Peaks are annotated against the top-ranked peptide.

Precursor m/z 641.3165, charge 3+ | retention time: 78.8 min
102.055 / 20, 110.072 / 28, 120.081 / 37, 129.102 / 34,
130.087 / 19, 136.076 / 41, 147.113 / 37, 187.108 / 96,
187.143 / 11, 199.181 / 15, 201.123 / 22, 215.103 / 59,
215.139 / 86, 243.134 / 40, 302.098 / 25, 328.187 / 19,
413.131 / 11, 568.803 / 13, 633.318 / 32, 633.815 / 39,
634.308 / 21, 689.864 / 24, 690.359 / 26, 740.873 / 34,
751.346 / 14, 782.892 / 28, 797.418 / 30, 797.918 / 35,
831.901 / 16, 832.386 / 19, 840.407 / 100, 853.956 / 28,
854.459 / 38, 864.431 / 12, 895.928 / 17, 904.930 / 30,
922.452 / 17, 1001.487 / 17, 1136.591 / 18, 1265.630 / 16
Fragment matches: y16(2+) (840.407) | a2 (215.139) | b2 (243.134) | y12(2+) M+1 (633.815) | y1 (147.113) | imm(F) (120.081) | y1-H2O (129.102) | y12(2+) (633.318) | y17(2+) (904.930) | y15(2+) (782.892) | y13(2+) M+1 (690.359) | int(EN[+0.9840]G) (302.098) | y13(2+) (689.864) | imm(E) (102.055) | y1-NH3 (130.087) | y11 (1136.591) | y9 (922.452) | y17-H2O(2+) (895.928) | y16-NH3(2+) (831.901) | y12 (1265.630) | y11(2+) (568.803)
Assignment: LEN[+0.9840]GEIETIARFGSGPCK
Chance of being right: 90%
Alternative assignments: none
Elemental formula: C82H132N22O29S | Precursor mass error: +1.3 ppm | Share of listed intensity explained: 55% | Bonds covered: 8 of 17 | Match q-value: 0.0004 | Species: Mus musculus | Observed mass: 1920.928 Da | Stretches of unproven order: G4-E5, T8-I9, A10-C17

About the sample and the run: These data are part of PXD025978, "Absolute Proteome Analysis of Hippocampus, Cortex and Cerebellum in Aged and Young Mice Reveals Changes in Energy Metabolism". The sample derives from Mus musculus. The sample: strain: C57BL/10J; extract: SDS lysate, MED FASP LysC and trypsin digest. The proteins had been digested by trypsin. Acquisition details: instrument Q Exactive HF, fragmentation HCD.